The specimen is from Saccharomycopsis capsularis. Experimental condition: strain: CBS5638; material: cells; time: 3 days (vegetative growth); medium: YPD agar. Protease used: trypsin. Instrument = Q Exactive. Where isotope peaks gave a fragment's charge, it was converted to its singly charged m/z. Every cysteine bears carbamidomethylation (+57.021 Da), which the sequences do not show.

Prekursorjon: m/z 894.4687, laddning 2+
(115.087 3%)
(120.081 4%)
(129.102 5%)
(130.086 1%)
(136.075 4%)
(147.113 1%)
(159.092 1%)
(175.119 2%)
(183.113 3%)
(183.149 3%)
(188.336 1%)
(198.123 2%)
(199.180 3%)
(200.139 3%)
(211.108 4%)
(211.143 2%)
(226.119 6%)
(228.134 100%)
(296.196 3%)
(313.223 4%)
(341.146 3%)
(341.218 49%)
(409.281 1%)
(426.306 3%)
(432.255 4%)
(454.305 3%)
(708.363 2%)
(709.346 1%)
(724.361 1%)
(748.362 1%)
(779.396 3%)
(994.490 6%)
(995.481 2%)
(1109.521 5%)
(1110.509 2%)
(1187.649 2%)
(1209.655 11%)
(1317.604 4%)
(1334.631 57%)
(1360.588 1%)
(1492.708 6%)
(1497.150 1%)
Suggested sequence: LNIIPQDSQAFEGTVR 0.99
PTMs: none | Molecular formula: C78H126N22O26 | Mass error: +0.8 ppm | Intensity explained: 83% | Cleavages seen: 9 of 15 | Neutral mass: 1786.923 Da | Order not shown by the fragments: L1-N2, P5-Q6, S8-Q9, F11-E12, G13-V15
Peak assignments: y1 at 175.119 | y4 at 432.255 | y6 at 708.363 | y7 at 779.396 | y9 at 994.490 | y10 at 1109.521 | y12 at 1334.631 | y13²⁺ at 724.361 | b2 at 228.134 | b3 at 341.218 | b4 at 454.305 | y12-NH3 at 1317.604 | b2-NH3 at 211.108 | a2 at 200.139 | a3 at 313.223 | a4 at 426.306 | IP-CO internal at 183.149 | PQ-CO internal at 198.123 | IP internal at 211.143 | PQ internal at 226.119 | PQD internal at 341.146 | immonium F at 120.081